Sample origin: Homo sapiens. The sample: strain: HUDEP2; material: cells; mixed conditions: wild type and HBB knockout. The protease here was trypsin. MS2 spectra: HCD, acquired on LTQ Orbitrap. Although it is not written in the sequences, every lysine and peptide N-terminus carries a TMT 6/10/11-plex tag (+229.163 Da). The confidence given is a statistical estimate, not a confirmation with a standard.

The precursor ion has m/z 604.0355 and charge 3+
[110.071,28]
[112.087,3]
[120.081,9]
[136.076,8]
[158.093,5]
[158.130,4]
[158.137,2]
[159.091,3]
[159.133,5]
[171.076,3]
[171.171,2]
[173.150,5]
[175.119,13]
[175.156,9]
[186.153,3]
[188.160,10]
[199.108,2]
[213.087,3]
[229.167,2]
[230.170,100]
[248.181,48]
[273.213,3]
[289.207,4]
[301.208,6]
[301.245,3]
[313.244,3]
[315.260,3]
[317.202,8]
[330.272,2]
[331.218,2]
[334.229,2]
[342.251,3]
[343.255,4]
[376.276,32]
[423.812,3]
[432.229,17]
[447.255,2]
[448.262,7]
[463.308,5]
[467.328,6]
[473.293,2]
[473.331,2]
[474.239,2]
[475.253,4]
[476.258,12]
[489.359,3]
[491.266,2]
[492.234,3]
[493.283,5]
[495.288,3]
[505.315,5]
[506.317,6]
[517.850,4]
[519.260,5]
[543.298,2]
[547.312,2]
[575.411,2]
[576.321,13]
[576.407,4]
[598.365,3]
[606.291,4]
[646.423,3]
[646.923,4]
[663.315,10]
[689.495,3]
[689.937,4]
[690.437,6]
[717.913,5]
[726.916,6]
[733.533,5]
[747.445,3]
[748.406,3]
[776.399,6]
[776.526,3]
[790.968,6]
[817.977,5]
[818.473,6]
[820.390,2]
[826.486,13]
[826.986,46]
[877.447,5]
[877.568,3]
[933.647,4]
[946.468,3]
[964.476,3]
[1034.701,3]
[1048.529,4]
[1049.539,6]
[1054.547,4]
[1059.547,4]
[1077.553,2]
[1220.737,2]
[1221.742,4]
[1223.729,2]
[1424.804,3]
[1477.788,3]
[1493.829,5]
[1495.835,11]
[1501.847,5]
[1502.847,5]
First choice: SDSSGLTSLKK
Posterior probability: 0.99
PTMs: only the fixed ones; Precursor error: +1.7 ppm; Bond coverage: 10 of 10; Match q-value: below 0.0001; From protein: Nucleolar protein 8 (NOL8, Q76FK4); Measured neutral mass: 1809.085 Da
Fragment annotation:
mz,ion
230.170,cleaved tag
289.207,a1
317.202,b1
376.276,y1
423.812,y3++
432.229,b2
467.328,y4++
491.266,a3
517.850,y5++
519.260,b3
598.365,precursor-NH3+++
606.291,b4
646.423,y8++
646.923,y8++ 13C
663.315,b5
689.937,y9++
690.437,y9++ 13C
717.913,b10++
733.533,y2
747.445,y10++
748.406,a6
776.399,b6
877.447,b7
933.647,y4
946.468,b8-H2O
964.476,b8
1034.701,y5
1059.547,b9-H2O
1077.553,b9